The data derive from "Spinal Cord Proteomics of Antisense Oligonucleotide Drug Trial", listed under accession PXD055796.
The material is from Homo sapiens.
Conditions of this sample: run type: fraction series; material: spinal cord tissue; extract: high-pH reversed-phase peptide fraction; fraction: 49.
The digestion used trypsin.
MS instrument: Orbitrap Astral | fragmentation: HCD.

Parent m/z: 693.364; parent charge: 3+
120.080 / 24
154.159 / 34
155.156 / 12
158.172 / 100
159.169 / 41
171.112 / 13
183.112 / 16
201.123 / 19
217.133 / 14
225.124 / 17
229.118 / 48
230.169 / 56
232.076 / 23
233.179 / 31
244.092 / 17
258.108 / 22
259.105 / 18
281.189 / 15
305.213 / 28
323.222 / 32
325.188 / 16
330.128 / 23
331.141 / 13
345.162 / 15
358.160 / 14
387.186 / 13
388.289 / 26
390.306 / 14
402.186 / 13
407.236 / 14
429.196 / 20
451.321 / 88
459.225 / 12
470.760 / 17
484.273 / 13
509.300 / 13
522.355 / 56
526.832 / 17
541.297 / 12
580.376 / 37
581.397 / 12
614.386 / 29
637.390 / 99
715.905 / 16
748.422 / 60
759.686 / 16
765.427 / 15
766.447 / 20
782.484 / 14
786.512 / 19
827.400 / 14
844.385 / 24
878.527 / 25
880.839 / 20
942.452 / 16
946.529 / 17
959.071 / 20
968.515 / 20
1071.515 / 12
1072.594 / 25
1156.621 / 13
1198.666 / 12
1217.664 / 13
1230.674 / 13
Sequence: VEEALAC[Carbamidomethyl]AVQELQDAK[TMTpro]
Reliability: 99%
Elemental formula: C82[13C]7H149N21[15N]2O31S | Precursor neutral mass: 2077.070 Da | Stretches of unproven order: V1-E2, L5-A8, V9-Q10, L12-Q13
What each peak is: 201.123 (a2), 229.118 (b2), 305.213 (whole tag), 330.128 (EEA internal), 331.141 (C[Carbamidomethyl]AV internal), 345.162 (LAC[Carbamidomethyl] internal), 358.160 (b3), 429.196 (b4), 451.321 (y1), 522.355 (y2), 637.390 (y3), 748.422 (y4-NH3), 844.385 (b8), 878.527 (y5), 1071.515 (b10), 1217.664 (y8-NH3)